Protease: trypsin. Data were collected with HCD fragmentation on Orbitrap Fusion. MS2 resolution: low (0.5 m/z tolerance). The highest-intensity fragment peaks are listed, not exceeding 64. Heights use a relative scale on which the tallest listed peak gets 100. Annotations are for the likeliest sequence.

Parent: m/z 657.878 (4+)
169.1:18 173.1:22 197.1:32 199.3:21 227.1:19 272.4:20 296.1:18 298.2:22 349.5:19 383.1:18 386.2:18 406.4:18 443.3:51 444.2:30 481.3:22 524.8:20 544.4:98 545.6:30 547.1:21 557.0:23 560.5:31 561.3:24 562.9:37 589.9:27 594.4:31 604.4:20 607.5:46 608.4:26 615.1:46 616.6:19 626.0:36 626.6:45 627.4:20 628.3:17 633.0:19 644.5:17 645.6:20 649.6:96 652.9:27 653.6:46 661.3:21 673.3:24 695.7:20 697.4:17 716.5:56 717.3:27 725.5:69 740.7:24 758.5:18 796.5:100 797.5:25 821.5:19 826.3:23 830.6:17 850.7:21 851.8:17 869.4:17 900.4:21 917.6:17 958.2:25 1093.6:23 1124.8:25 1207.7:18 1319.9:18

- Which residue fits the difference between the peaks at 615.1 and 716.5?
  Measured gap 101.4 versus residue mass 101.0: a match to threonine (T).

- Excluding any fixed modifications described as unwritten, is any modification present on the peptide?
  No modification to report.

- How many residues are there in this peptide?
  26 residues in total.

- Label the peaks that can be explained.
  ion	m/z
y2	272.4
y4	386.2
y5	443.3
y6	544.4
y6 13C	545.6
y12++	562.9
y7	615.1
b5 or y13++	626.6
prec-H2O++++	653.6
y8	716.5
y8 13C	717.3
b6	725.5
b7	796.5
b7 13C	797.5
b10	1093.6
y12	1124.8
b12	1319.9

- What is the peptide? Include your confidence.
  * HLIDFVAPEALIGKPVVLTATGGGPR, secure

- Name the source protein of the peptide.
  NAD(P)H-dependent FMN reductase (ssuE, A0A2N9ANN1), residues 91 to 116.

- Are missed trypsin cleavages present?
  No missed cleavages.

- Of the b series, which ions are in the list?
  b6, b7, b10 and b12.